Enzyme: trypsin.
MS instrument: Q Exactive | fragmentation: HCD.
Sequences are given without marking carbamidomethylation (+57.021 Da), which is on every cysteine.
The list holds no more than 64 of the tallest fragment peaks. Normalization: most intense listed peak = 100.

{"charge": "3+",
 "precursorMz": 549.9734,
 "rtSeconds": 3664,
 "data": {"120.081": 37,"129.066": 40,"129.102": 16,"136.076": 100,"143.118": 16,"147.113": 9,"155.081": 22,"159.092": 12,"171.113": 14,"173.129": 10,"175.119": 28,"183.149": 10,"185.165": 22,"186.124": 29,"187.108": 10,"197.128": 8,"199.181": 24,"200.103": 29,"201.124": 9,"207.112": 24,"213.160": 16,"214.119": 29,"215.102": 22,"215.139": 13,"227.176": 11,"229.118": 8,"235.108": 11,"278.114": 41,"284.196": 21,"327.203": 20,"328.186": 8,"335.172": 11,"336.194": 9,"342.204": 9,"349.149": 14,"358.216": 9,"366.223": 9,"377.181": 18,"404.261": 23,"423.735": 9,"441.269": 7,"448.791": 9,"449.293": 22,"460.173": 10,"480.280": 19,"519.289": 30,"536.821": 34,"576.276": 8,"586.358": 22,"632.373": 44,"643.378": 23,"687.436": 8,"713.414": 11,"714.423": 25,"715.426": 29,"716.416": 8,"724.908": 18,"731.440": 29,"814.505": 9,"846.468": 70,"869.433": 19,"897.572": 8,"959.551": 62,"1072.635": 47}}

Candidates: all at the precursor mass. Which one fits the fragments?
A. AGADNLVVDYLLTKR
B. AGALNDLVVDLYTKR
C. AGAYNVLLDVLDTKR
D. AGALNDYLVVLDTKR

C = AGAYNVLLDVLDTKR. Matched b and y ion counts: 5 for A, 5 for B, 18 for C and 9 for D.

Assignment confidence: high
Explained peaks: [(175.119, "y1"), (404.261, "y3"), (519.289, "y4"), (632.373, "y5"), (731.440, "y6"), (366.223, "y6^2"), (846.468, "y7"), (423.735, "y7^2"), (959.551, "y8"), (480.280, "y8^2"), (1072.635, "y9"), (536.821, "y9^2"), (586.358, "y10^2"), (643.378, "y11^2"), (724.908, "y12^2"), (129.066, "b2"), (200.103, "b3"), (576.276, "b6"), (185.165, "internal-VL-28"), (186.124, "internal-NV-28"), (187.108, "internal-DV-28"), (199.181, "internal-LL-28"), (201.124, "internal-LD-28"), (207.112, "internal-AY-28"), (213.160, "internal-VL"), (214.119, "internal-NV"), (215.102, "internal-DV"), (227.176, "internal-LL"), (229.118, "internal-LD"), (235.108, "internal-AY"), (278.114, "internal-YN"), (327.203, "internal-NVL"), (328.186, "internal-LDV"), (342.204, "internal-LLD"), (349.149, "internal-AYN"), (377.181, "internal-YNV"), (441.269, "internal-VLLD"), (136.076, "Imm-Y")]